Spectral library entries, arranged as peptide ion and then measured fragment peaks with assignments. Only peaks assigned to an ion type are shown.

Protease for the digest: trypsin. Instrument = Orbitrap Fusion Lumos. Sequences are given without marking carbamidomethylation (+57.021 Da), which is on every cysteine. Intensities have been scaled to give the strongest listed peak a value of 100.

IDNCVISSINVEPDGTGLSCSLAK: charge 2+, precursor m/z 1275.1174
mz 218.151 intens 4 (y2)
mz 275.081 intens 10 (int(NC))
mz 343.158 intens 11 (b3)
mz 374.150 intens 10 (int(NCV))
mz 390.107 intens 10 (int(DNC))
mz 489.175 intens 9 (int(DNCV))
mz 503.190 intens 17 (b4)
mz 541.260 intens 5 (int(PDGTGL))
mz 578.292 intens 9 (y5)
mz 585.227 intens 10 (b5-17)
mz 602.253 intens 21 (b5)
mz 665.327 intens 24 (y6)
mz 835.427 intens 19 (y8)
mz 936.479 intens 8 (y9)
mz 993.494 intens 41 (y10)
mz 1187.558 intens 14 (y12-18)
mz 1205.573 intens 100 (y12)
mz 1316.600 intens 14 (y13-18)
mz 1334.633 intens 24 (y13)
mz 1433.696 intens 14 (y14)
mz 1547.719 intens 34 (y15)
mz 1747.863 intens 11 (y17)
Certainty: high, 99%

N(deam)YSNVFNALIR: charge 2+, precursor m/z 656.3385
mz 136.076 intens 22 (imm Y)
mz 175.119 intens 15 (y1)
mz 199.181 intens 3 (int(LI-28))
mz 202.083 intens 10 (int(SN))
mz 227.174 intens 3 (int(LI))
mz 251.103 intens 58 (a2)
mz 262.119 intens 2 (int(FN))
mz 279.097 intens 12 (b2)
mz 288.203 intens 6 (y2)
mz 333.155 intens 5 (int(FNA))
mz 348.119 intens 6 (b3-18)
mz 366.131 intens 4 (b3)
mz 401.286 intens 4 (y3)
mz 446.244 intens 3 (int(FNAL))
mz 462.162 intens 5 (b4-18)
mz 463.145 intens 4 (b4-17)
mz 472.325 intens 8 (y4)
mz 586.369 intens 22 (y5)
mz 716.409 intens 2 (y6-17)
mz 733.436 intens 100 (y6)
mz 832.506 intens 40 (y7)
mz 929.526 intens 2 (y8-17)
mz 946.550 intens 29 (y8)
mz 1016.544 intens 6 (y9-17)
mz 1033.580 intens 65 (y9)
mz 1196.630 intens 3 (y10)
Certainty: high, 98%

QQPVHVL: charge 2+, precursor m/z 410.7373
mz 110.071 intens 94 (imm H)
mz 132.102 intens 8 (y1)
mz 231.170 intens 12 (y2)
mz 239.114 intens 37 (b2-18)
mz 240.098 intens 39 (b2-17)
mz 257.125 intens 9 (b2)
mz 334.188 intens 90 (int(PVH))
mz 336.168 intens 6 (b3-18)
mz 336.204 intens 7 (int(VHV))
mz 345.190 intens 6 (b6^2)
mz 368.230 intens 52 (y3)
mz 433.256 intens 33 (int(PVHV))
mz 435.235 intens 72 (b4-18)
mz 467.298 intens 10 (y4)
mz 564.351 intens 56 (y5)
mz 572.294 intens 100 (b5-18)
mz 590.302 intens 7 (b5)
Certainty: high, 98%

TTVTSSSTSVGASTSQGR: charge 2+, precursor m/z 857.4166
mz 185.091 intens 33 (b2-18)
mz 201.122 intens 19 (int(TV))
mz 203.102 intens 27 (b2)
mz 284.160 intens 30 (b3-18)
mz 635.321 intens 35 (y6)
mz 763.364 intens 100 (y8)
mz 862.436 intens 29 (y9)
mz 949.455 intens 49 (y10)
mz 1050.500 intens 40 (y11)
mz 1137.548 intens 47 (y12)
mz 1224.581 intens 49 (y13)
mz 1311.608 intens 64 (y14)
mz 1412.652 intens 65 (y15)
Certainty: high, 99%